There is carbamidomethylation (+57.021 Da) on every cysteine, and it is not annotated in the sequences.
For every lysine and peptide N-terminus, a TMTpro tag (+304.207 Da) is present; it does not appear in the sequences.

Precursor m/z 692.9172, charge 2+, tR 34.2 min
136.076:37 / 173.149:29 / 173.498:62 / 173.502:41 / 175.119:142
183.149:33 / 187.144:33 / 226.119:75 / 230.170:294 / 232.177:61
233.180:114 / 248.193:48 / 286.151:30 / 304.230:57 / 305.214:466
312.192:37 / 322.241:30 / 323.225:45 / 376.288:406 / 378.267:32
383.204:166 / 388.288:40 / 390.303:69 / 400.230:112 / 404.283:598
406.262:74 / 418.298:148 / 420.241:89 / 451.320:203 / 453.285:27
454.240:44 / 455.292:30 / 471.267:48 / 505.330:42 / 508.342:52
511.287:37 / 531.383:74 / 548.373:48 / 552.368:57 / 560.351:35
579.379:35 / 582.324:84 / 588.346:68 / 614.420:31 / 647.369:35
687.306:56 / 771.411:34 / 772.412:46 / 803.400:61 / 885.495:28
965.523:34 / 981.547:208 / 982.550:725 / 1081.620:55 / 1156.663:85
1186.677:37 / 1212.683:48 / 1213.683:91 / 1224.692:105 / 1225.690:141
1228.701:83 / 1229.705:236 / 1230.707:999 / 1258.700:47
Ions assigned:
175.119	y1
286.151	y2-NH3
305.214	tag ion
312.192	int(PLT)
376.288	a1
383.204	y3-NH3
400.230	y3
404.283	b1
454.240	y4-NH3
471.267	y4
511.287	int(PLTAQ)
582.324	int(PLTAQA)
614.420	b3
771.411	y7
981.547	y9
Proposed sequence: VPLTAQAPQR
Estimated confidence: 99%
Lower-ranked matches: none
Modifications: only the fixed ones; Theoretical neutral mass: 1383.8159 Da; Error: +2.9 ppm; Explained intensity: 33%; Cleavages seen: 5 of 9; Source protein: Protein phosphatase 1F (Ppm1f, Q9WVR7); Location: 140-149; Precursor neutral mass: 1383.820 Da; Order taken from the database: P2-L3, T4-Q6, P8-Q9

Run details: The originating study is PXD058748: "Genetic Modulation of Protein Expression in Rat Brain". Sample species: Rattus norvegicus. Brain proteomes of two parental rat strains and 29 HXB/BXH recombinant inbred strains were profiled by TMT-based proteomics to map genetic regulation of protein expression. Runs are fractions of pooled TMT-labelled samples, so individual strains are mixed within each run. The sample: material: whole brain. Proteolytic enzyme: trypsin. For these measurements the instrument was Orbitrap Fusion and fragmentation was done by HCD.